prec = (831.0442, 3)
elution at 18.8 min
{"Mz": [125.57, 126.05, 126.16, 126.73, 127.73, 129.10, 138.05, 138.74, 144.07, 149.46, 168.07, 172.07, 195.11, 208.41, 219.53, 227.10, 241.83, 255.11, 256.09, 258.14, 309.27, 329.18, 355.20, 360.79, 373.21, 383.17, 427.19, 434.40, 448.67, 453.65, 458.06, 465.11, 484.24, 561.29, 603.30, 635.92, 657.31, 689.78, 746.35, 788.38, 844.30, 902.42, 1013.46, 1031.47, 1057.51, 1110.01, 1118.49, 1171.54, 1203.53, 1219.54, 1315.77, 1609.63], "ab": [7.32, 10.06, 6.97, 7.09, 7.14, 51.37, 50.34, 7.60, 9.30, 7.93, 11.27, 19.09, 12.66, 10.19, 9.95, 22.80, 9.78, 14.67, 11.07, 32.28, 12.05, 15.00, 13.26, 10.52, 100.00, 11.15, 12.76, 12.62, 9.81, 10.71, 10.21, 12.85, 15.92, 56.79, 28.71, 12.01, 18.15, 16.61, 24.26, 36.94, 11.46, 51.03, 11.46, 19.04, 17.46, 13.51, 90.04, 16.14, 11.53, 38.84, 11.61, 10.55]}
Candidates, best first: {"NGTATKPENSGNTTSENGQTEPEK": 0.90}
Mods: none
Molecular formula: C98H159N31O45
Calculated mass: 2490.1106 Da
Error: +0.1 ppm
Backbone bonds with an ion: 10 of 23
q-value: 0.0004
Protein match: Immunoglobulin A1 protease (iga, Q59947)
Measured neutral mass: 2490.111 Da
Labelled peaks:
y3	373.21
y10	1118.49
y1-18	129.10
y8	902.42
y11	1219.54
y7	788.38
y2-18	258.14
y5	603.30
int PE	227.10
b2	172.07
y9	1031.47
b12	1171.54
y4-18	484.24
b3-18	255.11
y21^2	1110.01
y3-18	355.20
b5-18	427.19
y9-18	1013.46
b3-17	256.09

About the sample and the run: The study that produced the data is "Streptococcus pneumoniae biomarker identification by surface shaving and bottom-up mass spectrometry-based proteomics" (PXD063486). The sample was prepared from Streptococcus pneumoniae. Surface proteomics of 11 genetically diverse clinical Streptococcus pneumoniae strains, selected by pan-genome analysis, to find species-specific protein and peptide biomarkers for diagnostics and treatment targets. Each strain was surface-shaved with trypsin in three biological replicates and analysed by label-free LC-MS/MS. Conditions of this sample: strain: CCUG 17113; material: intact cells (surface-shaved peptides); medium: Columbia agar with 5% horse blood; time: 18 h (stationary phase); extract: trypsin surface shaving; method: Orbitrap Fusion Lumos, DDA. Proteolysis was carried out with trypsin.